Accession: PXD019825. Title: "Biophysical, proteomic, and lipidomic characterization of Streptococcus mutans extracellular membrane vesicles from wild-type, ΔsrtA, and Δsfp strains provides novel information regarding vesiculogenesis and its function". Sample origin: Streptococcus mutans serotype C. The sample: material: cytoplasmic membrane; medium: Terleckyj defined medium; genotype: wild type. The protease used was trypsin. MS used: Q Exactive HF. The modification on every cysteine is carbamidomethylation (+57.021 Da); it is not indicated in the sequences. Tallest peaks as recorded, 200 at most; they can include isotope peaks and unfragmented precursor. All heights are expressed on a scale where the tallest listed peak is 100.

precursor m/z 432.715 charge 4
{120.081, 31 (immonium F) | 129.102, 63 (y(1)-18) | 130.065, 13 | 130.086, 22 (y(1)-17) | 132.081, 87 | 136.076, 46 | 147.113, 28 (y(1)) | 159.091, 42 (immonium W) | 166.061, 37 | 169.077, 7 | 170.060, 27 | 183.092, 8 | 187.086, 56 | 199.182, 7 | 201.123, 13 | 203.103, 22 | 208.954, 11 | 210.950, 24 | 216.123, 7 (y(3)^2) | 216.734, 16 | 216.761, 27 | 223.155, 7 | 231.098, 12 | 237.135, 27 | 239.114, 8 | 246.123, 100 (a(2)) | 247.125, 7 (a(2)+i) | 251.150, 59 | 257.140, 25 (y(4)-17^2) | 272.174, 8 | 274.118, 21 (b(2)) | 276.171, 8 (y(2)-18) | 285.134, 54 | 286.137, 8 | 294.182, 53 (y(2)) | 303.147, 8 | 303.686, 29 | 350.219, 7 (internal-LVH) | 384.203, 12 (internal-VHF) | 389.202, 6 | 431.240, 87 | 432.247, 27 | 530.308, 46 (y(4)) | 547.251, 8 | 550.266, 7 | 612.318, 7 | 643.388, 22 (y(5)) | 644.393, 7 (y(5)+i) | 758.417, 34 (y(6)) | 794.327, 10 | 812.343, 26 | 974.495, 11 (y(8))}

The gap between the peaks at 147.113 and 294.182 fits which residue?
For a gap of 147.069, the match is phenylalanine (F), with residue mass 147.068.

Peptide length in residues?
14 residues.

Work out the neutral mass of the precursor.
1726.831 Da, obtained as 4 × (m/z − 1.00728).

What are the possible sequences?
  SWIHTESEDLVHFK 99%

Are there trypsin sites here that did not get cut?
Missed cleavages: none.